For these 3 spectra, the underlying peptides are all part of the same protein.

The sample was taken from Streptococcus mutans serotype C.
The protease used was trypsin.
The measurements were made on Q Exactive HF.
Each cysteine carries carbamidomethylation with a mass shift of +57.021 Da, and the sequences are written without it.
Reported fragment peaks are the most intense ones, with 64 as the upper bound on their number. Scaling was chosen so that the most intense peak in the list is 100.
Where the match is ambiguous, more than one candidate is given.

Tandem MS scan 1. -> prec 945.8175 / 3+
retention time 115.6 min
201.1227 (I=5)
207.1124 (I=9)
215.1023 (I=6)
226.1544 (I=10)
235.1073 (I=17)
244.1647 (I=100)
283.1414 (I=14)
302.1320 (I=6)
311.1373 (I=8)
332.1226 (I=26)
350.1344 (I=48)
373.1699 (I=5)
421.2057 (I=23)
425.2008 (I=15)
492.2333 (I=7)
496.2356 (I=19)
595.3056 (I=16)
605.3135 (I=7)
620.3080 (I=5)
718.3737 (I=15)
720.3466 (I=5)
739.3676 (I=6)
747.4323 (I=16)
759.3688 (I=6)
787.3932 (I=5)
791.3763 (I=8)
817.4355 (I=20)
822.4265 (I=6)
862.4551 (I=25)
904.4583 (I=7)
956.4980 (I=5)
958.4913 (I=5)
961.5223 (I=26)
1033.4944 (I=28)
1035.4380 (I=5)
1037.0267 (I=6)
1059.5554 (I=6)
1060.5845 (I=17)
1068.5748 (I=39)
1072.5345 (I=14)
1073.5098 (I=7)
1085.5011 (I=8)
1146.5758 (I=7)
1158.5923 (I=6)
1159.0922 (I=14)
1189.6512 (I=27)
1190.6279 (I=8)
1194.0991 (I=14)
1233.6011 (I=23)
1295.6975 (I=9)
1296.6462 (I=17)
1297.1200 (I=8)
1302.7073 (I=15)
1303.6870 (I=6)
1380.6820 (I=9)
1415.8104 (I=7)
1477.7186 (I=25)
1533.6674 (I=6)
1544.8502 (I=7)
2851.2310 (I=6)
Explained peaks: 244.1647 -> y2+ +PK, 747.4323 -> y6+, 862.4551 -> y7+ +D, 961.5223 -> y8+ +V, 1060.5845 -> y9+ +V, 1189.6512 -> y10+ +E, 1302.7073 -> y11+ +I, 1415.8104 -> y12+ +L, 1544.8502 -> y13+ +E, 1158.5923 -> y20++, 1194.0991 -> y21++ +A, 235.1073 -> b2+ +FS, 350.1344 -> b3+ +D, 1035.4380 -> b10+, 1296.6462 -> b23++, 226.1544 -> y2-H2O+, 332.1226 -> b3-H2O+, 207.1124 -> a2+, 215.1023 -> internal-DV, 302.1320 -> internal-SDV, 373.1699 -> internal-SDVA, 1159.0922 -> y20++ iso1
Peptide call: FSDVAGAEEEKQELIEVVDFLKDPK - very strong, 99%

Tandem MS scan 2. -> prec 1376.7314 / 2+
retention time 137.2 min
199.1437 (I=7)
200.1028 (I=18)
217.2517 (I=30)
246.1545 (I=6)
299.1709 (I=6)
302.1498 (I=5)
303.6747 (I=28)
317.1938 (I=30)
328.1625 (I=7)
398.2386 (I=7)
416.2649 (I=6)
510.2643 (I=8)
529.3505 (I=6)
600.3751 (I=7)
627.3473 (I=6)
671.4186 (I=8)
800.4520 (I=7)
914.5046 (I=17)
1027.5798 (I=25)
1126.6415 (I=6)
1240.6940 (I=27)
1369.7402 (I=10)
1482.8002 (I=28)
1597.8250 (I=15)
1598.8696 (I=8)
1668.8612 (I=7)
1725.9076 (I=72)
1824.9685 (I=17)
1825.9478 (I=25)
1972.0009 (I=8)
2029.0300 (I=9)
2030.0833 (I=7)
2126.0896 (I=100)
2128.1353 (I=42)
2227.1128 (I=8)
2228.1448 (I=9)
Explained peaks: 246.1545 -> y2+ +AR, 317.1938 -> y3+ +A, 416.2649 -> y4+ +V, 529.3505 -> y5+ +L, 600.3751 -> y6+ +A, 671.4186 -> y7+ +A, 800.4520 -> y8+ +E, 914.5046 -> y9+ +N, 1027.5798 -> y10+ +L, 1126.6415 -> y11+ +V, 1240.6940 -> y12+ +N, 1369.7402 -> y13+ +E, 1482.8002 -> y14+ +L, 1597.8250 -> y15+ +D, 1668.8612 -> y16+ +A, 1824.9685 -> y18+ +VG, 1972.0009 -> y19+ +F, 2029.0300 -> y20+ +G, 2126.0896 -> y21+ +P, 199.1437 -> b2+ +VV, 398.2386 -> b4+ +AQ, 627.3473 -> b6+ +QT, 1725.9076 -> b17+, 200.1028 -> internal-AQ, 299.1709 -> internal-VAQ, 302.1498 -> internal-PGF, 328.1625 -> internal-AQQ
Peptide call: VVAQQTPGFVGADLENVLNEAALVAAR - very strong, 99%

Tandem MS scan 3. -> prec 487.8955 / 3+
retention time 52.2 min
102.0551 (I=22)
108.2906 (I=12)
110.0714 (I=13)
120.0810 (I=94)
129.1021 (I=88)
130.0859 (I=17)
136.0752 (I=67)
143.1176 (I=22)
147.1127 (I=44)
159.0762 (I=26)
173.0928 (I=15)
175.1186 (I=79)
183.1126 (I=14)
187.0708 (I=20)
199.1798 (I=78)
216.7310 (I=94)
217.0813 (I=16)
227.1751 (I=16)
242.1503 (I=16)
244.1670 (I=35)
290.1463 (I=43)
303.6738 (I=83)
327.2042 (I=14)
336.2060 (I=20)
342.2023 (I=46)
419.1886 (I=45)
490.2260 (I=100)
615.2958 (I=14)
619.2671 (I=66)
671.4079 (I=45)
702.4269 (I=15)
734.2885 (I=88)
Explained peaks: 175.1186 -> y1+ +R, 290.1463 -> y2+ +D, 419.1886 -> y3+ +E, 490.2260 -> y4+ +A, 619.2671 -> y5+ +E, 734.2885 -> y6+ +D, 227.1751 -> b2+ +II, 342.2023 -> b3+ +D, 615.2958 -> b6+ +ASD, 199.1798 -> a2+, 159.0762 -> internal-AS, 187.0708 -> internal-DA, 102.0551 -> imm(E)
Peptide call: IIDASDIDEAEDR - very strong, 99%

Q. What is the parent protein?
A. ATP-dependent zinc metalloprotease FtsH (ftsH, A0AAX1K1F0).

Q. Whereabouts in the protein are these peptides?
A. FSDVAGAEEEKQELIEVVDFLKDPK (185-209), VVAQQTPGFVGADLENVLNEAALVAAR (382-408), IIDASDIDEAEDR (413-425).

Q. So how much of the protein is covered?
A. They cover 10% of the protein, 65 of its 656 residues.